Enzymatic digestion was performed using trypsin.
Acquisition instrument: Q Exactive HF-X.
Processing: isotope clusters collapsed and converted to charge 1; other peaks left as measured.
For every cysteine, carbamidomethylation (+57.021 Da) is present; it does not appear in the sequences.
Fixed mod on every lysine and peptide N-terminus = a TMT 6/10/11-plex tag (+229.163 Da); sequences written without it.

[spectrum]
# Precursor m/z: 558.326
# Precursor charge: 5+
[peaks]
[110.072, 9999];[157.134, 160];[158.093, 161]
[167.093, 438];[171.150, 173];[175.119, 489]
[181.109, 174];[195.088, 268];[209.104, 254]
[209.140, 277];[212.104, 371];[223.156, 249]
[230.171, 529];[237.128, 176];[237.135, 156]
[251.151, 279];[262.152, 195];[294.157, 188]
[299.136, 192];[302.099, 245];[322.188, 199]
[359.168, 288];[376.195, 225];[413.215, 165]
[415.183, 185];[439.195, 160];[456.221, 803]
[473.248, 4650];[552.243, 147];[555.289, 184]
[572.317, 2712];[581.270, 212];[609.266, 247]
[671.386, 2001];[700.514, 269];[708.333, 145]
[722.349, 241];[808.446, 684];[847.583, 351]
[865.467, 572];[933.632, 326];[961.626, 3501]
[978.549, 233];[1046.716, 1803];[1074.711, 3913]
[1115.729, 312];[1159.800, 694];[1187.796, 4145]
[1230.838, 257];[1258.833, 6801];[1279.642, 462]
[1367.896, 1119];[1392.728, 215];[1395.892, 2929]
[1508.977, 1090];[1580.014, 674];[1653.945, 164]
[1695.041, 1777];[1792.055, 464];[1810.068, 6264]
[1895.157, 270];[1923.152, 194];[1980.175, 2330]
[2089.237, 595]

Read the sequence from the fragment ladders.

The uncharged mass of the precursor at m/z 558.326 (5+) is 2786.594 Da.

y series from the C-terminal end, starting value H2O + H+ (19.018):
y1 175.119: +156.101 = R
y2 262.152: +87.033 = S
y3 376.195: +114.043 = N
y4 473.248: +97.053 = P
y5 572.317: +99.069 = V
y6 671.386: +99.069 = V
y7 808.446: +137.060 = H
y8 865.467: +57.021 = G
y9 978.549: +113.082 = L/I
y(n) 1279.642: +301.093 = possibly D + W (order not shown)
y(n) 1392.728: +113.086 = L/I
Last y -> MH+ (whole peptide): 1394.87 = a stretch of undetermined residues

b series, N-terminal residue first, counted from a proton (1.007):
b2 700.514: +699.507 = possibly K(+229.16) + L/I, after taking off the terminal +229.16 (order not shown)
b3 847.583: +147.069 = F
b4 961.626: +114.043 = N
b5 1074.711: +113.085 = L/I
b6 1187.796: +113.085 = L/I
b7 1258.833: +71.037 = A
b8 1395.892: +137.059 = H
b9 1508.977: +113.085 = L/I
b10 1580.014: +71.037 = A
b11 1695.041: +115.027 = D
b12 1810.068: +115.027 = D
b13 1923.152: +113.084 = L/I
b14 1980.175: +57.023 = G

What the steps support is [gap 699.507]FNLLAHLADDLGHVVPNSR; they leave the rest open. Leu and Ile weigh the same, so both are written L.

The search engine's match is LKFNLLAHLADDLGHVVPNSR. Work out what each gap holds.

- [+229.1629]-LK[+229.1629]: calculated 699.505, observed 699.507
The peptide's calculated mass is 2786.596 Da.

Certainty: 99%
Labelled peaks:
Imm-H: 110.072
b7: 1258.833
b12: 1810.068
y4: 473.248
b6: 1187.796
b5: 1074.711
b4: 961.626
b8: 1395.892
y5: 572.317
b14: 1980.175
y6: 671.386
a5: 1046.716
b11: 1695.041
a8: 1367.896
b9: 1508.977
y4-NH3: 456.221
a6: 1159.800
y7: 808.446
b10: 1580.014
y8: 865.467
cleaved tag: 230.171
y1: 175.119
b12-H2O: 1792.055
y12: 1279.642
internal GH-CO: 167.093
internal PN: 212.104
b3: 847.583
a4: 933.632
y3-NH3: 359.168
internal HL: 251.151
internal HV-CO: 209.140
a13: 1895.157
b2: 700.514
internal GH: 195.088
a7: 1230.838
internal AH: 209.104
internal HL-CO: 223.156
internal ADD: 302.099
y9: 978.549
y3: 376.195
y13: 1392.728
internal LAH: 322.188
y2: 262.152
b13: 1923.152
internal PNS: 299.136
internal GHV: 294.157
internal LADD: 415.183
y5-NH3: 555.289
y4(2+): 237.128
internal AH-CO: 181.109
y1-NH3: 158.093
internal HV: 237.135